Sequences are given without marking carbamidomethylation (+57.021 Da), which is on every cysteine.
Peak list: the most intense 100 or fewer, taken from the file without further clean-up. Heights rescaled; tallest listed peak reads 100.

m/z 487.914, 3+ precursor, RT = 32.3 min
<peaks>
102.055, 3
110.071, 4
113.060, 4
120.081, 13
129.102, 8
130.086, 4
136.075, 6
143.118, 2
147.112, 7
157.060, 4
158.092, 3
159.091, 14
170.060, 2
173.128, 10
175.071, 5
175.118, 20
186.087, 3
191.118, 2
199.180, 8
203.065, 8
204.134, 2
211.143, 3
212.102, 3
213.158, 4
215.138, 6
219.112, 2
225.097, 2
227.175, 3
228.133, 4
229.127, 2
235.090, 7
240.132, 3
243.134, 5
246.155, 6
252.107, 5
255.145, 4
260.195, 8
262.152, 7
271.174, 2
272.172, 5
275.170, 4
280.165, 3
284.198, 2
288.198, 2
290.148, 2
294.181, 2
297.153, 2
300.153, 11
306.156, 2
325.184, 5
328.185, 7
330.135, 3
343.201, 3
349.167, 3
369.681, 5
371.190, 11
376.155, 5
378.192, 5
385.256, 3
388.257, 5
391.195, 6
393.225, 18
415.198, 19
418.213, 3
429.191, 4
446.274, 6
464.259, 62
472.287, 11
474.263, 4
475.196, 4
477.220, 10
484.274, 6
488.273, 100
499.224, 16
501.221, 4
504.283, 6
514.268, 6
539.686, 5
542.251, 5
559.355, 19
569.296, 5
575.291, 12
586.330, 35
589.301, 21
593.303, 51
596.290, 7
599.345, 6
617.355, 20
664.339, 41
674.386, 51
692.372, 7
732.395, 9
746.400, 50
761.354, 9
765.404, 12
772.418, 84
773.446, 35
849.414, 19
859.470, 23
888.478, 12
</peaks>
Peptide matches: {"LADALEANAEAFAR": "99%"}
Modified residues: none
Calculated mass: 1460.7260 Da
Explained intensity: 26%
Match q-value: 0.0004
Protein: Aldehyde dehydrogenase domain-containing protein (PPAR00522_LOCUS17301, A0A7S0VE95)
Location: 144-157
Peak assignments: E immonium at 102.055 | F immonium at 120.081 | y(1)-NH3 at 158.092 | y(1) at 175.118 | y(2)-NH3 at 229.127 | y(2) at 246.155 | int. AFA at 290.148 | y(5)++ at 297.153 | b(3) at 300.153 | b(4) at 371.190 | y(3) at 393.225 | y(4) at 464.259 | b(5) at 484.274 | y(5)-H2O at 575.291 | y(5) at 593.303 | y(6) at 664.339 | y(7)-NH3 at 761.354 | y(8) at 849.414

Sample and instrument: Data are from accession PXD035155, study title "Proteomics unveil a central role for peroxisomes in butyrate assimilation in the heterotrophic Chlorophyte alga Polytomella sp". The sample was taken from Polytomella sp. SAG 198.80. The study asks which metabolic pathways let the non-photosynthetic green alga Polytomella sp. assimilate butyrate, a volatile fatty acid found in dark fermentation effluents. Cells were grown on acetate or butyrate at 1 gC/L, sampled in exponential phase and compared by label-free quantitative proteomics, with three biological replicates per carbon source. Recorded for this sample: strain: SAG 198.80; material: cells; medium: HBP medium with butyrate (1 gC/L); time: exponential growth phase. Digest: trypsin. MS/MS acquired on Q Exactive HF.